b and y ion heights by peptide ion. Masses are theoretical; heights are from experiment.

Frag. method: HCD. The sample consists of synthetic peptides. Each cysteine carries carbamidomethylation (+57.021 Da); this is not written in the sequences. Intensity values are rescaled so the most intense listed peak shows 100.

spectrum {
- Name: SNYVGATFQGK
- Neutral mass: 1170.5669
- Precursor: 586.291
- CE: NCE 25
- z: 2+
147.1128;1 y1
202.0822;47 b2
204.1343;5 y2
332.1928;3 y3
365.1456;53 b3
404.2216;1 y8(2+)
464.2140;10 b4
479.2613;5 y4
485.7533;5 y9(2+)
521.2354;1 b5
542.7747;1 y10(2+)
580.3090;9 y5
592.2725;1 b6
651.3461;8 y6
693.3203;1 b7
708.3675;100 y7
807.4359;41 y8
840.3887;1 b8
968.4472;1 b9
970.4993;20 y9
1025.4686;1 b10
}

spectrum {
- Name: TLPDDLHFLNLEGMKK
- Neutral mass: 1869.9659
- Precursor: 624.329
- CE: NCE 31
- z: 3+
147.1128;17 y1
215.1390;26 b2
275.2078;8 y2
463.2697;13 y4
592.3123;9 y5
665.3710;7 y11(2+)
722.8845;12 y12(2+)
780.3979;14 y13(2+)
819.4393;11 y7
828.9243;100 y14(2+)
932.5234;12 y8
1079.5918;14 y9
1216.6506;3 y10
}

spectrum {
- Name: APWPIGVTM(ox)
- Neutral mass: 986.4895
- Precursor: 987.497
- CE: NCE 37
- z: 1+
166.0532;39 y1
169.0972;59 b2
267.1009;100 y2
355.1765;43 b3
366.1693;4 y3
423.1908;13 y4
452.2292;33 b4
536.2748;10 y5
565.3133;7 b5
633.3276;32 y6
721.4032;4 b7
819.4069;4 y7
}